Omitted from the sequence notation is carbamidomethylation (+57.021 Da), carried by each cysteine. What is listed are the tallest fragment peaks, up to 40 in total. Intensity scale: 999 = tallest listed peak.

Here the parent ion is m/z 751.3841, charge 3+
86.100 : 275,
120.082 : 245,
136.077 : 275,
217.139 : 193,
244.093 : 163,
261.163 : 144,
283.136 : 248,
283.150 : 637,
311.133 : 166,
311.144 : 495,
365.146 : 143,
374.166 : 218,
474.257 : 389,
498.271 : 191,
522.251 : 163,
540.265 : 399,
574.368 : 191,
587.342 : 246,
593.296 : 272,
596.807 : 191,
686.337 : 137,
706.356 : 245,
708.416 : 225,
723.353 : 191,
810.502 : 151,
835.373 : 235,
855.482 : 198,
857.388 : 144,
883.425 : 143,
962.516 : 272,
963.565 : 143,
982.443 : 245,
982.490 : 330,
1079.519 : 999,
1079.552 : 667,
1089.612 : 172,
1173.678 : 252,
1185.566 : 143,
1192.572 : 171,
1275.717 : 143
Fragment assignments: 474.257 y4, 587.342 y5 +I, 136.077 b2^2 +RN, 498.271 b4 +LN, 708.416 b6 +PI, 855.482 b7 +F, 593.296 b10^2 +NES, 982.490 y17-H2O^2, 120.082 imm F
Possible peptides: {"RNLNPIFNESFAFDIPTEK": "90%"}
Modifications: none | Error: +1.4 ppm | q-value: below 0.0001 | Organism: Homo sapiens | Precursor neutral mass: 2251.130 Da

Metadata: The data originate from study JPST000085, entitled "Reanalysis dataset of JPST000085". The sample material stems from Homo sapiens. Sample conditions: strain: 585A1 induced pluripotent stem cell line; material: cells. Digestion was done with trypsin. The mass spectrometer used for acquisition was TripleTOF 5600.